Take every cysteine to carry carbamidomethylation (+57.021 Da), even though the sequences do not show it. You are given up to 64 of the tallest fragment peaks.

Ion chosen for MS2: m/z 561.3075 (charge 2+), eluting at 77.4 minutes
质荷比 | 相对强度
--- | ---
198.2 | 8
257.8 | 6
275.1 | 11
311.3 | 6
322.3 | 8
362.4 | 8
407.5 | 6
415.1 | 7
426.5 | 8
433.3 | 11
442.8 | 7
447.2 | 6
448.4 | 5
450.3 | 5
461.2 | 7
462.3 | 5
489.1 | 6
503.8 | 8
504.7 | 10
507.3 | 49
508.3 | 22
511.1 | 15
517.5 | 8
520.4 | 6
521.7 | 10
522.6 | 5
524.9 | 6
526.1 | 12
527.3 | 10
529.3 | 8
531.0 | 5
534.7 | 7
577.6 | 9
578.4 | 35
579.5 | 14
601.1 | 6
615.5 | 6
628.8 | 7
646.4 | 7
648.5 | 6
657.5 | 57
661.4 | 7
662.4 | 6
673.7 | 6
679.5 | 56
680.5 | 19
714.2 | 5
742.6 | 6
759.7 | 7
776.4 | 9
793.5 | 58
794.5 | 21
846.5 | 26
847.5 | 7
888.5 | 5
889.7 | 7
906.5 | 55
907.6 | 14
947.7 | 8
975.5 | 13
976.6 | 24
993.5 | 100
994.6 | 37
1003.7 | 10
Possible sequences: {"KSLNTAGQFR": 0.99}
Modifications: none; Calculated mass: 1120.5989 Da; Intensity explained: 62%; From protein: Laminin subunit alpha-1 (LAMA1, P25391); Position in protein: 347-356; Protein's organism: Homo sapiens; Measured neutral mass: 1120.600 Da; Order not shown by the fragments: none
Fragment annotation: 993.5 y9+; 793.5 y7+; 679.5 y6+; 906.5 y8+; 507.3 y4+; 994.6 y9+ iso1; 578.4 y5+; 976.6 y9-NH3+; 508.3 y4+ iso1; 794.5 y7+ iso1; 680.5 y6+ iso1; 579.5 y5+ iso1; 907.6 y8+ iso1; 975.5 y9-H2O+; 433.3 y3-NH3+; 776.4 y7-NH3+; 322.3 y2+; 198.2 b2-H2O+; 947.7 b9+; 661.4 y6-H2O+; 615.5 b6+; 311.3 b3-H2O+; 450.3 y3+; 888.5 y8-H2O+

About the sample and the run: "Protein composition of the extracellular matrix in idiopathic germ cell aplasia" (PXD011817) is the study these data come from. The material is from Homo sapiens. Sample details: material: testis decellularized extracellular matrix; clinical group: idiopathic non-obstructive azoospermia; extract: urea/thiourea/CHAPS/Zwittergent solubilized ECM proteins, tryptic FASP digest. The peptides come from proteins digested with trypsin. Mass spectrometer used: LTQ Orbitrap. The fragment scans are low resolution (about ±0.5 m/z).